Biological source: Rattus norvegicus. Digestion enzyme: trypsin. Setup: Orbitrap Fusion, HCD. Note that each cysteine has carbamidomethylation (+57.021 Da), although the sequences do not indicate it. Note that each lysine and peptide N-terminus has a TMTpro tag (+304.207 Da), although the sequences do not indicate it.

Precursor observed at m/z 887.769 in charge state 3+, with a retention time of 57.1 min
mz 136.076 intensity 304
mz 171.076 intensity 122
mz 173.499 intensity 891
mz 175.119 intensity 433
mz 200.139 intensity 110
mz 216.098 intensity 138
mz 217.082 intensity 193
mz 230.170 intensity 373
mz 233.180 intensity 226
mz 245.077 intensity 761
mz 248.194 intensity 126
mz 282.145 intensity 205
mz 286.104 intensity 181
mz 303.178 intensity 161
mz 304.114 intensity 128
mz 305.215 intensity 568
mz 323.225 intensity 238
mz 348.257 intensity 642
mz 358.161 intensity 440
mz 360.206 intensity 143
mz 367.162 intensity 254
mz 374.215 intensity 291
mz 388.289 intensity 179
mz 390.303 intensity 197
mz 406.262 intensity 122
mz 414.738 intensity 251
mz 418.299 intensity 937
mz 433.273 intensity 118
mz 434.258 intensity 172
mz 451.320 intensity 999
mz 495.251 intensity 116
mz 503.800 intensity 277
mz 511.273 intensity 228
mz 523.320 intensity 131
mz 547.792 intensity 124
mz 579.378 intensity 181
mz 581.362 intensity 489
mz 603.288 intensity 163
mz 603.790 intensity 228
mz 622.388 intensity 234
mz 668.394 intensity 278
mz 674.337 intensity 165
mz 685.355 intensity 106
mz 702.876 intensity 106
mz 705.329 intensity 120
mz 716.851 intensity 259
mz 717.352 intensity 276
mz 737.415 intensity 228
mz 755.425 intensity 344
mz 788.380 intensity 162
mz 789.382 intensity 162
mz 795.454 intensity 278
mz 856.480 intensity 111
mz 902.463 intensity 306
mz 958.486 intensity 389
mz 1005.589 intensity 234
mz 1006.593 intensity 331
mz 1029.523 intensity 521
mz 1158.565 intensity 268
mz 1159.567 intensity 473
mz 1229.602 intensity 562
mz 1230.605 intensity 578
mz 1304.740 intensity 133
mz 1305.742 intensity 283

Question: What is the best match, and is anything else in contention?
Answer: LYSSM[Oxidation]SDTNLAEAGLNYHAQR (prob. 0.99)

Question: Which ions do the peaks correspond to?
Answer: immonium Y (136.076) | y1 (175.119) | internal SDT-H2O (286.104) | y2 (303.178) | internal SDT (304.114) | tag ion (305.215) | y3 (374.215) | a1 (390.303) | b1 (418.299) | y4 (511.273) | b2 (581.362) | b3 (668.394) | y5 (674.337) | b4-H2O (737.415) | b4 (755.425) | y6 (788.380) | y6 M+1 (789.382) | b5 (902.463) | y8 (958.486) | y9 (1029.523) | y10 (1158.565) | y11 (1229.602) | y11 M+1 (1230.605)

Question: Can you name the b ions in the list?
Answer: b1, b2, b3, b4 and b5.

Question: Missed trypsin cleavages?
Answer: None were missed.